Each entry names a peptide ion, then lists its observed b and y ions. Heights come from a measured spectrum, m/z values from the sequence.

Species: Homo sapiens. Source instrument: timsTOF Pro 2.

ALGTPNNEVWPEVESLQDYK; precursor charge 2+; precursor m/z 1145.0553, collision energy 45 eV
896.447  100 b9
1207.584  87 y10
343.198  71 b4
753.378  64 y6
882.420  59 y7
1082.526  59 b10
797.379  57 b8
425.203  52 y3
310.176  49 y2
553.262  45 y4
666.346  42 y5
981.489  38 y8
554.293  35 b6
1393.663  32 y11
1110.531  32 y9
440.250  20 b5
668.336  17 b7
1407.690  17 b13
1492.732  8 y12

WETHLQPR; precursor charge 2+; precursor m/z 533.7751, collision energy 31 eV
513.314  100 y4
316.129  28 b2
650.373  28 y5
400.230  26 y3
667.320  26 b5
417.177  26 b3
554.236  26 b4
880.464  22 y7
751.421  20 y6
272.172  17 y2

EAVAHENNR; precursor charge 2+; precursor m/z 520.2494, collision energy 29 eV
371.193  100 b4
740.343  76 y6
669.306  58 y5
637.294  53 b6
532.247  48 y4
751.337  46 b7
403.205  44 y3
300.155  41 b3
839.412  37 y7
910.449  10 y8

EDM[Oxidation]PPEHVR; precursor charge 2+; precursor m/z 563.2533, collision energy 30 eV
245.077  100 b2
734.394  79 y6
392.112  77 b3
637.342  72 y5
411.246  21 y3
540.289  20 y4
881.430  18 y7
996.457  16 y8

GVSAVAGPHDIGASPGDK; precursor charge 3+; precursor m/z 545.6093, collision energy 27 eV
611.297  100 y13++
739.865  80 y16++
696.349  76 y15++
416.214  75 y4
498.741  70 y10++
575.778  69 y12++
547.267  61 y11++
859.416  41 y9
660.831  37 y14++
503.246  32 y5
744.857  31 b17++
315.166  29 b4
631.305  25 y7
574.283  21 y6
485.272  9 b6
744.389  9 y8

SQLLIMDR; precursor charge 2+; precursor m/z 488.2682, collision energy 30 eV
647.354  100 y5
421.186  71 y3
534.270  71 y4
760.439  62 y6
216.098  37 b2
290.146  37 y2
329.182  37 b3